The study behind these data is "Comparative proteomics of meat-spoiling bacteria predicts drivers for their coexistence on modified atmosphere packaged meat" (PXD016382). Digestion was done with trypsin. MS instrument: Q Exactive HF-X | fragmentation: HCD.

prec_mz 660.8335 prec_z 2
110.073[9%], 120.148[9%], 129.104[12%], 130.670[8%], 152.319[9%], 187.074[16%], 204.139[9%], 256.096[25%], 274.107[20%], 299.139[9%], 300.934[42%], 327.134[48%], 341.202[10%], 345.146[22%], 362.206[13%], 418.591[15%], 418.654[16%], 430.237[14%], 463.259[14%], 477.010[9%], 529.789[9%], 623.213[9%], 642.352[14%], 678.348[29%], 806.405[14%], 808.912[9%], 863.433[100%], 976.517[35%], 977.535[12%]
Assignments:
- 204.139: y2+ +GK
- 362.206: y4+ +GT
- 463.259: y5+ +T
- 678.348: y7+ +SQ
- 806.405: y8+ +Q
- 863.433: y9+ +G
- 976.517: y10+ +I
- 187.074: b2+ +GE
- 274.107: b3+ +S
- 345.146: b4+ +A
- 129.104: y1-H2O+
- 256.096: b3-H2O+
- 327.134: b4-H2O+
Proposed peptide: GESAIGQSQTGTGK
Probability correct: 0.99
PTMs: none
Chemical formula: C52H89N17O23
Calculated mass: 1319.6317 Da
Precursor mass error: +15.7 ppm
Bond coverage: 9 of 13
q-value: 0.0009
Protein match: DEAD-box ATP-dependent RNA helicase CshB (cshB, A0A1D2K914)
Location: 43-56
Stretches of unproven order: G1-E2, S8-Q9, G11-T12, G13-K14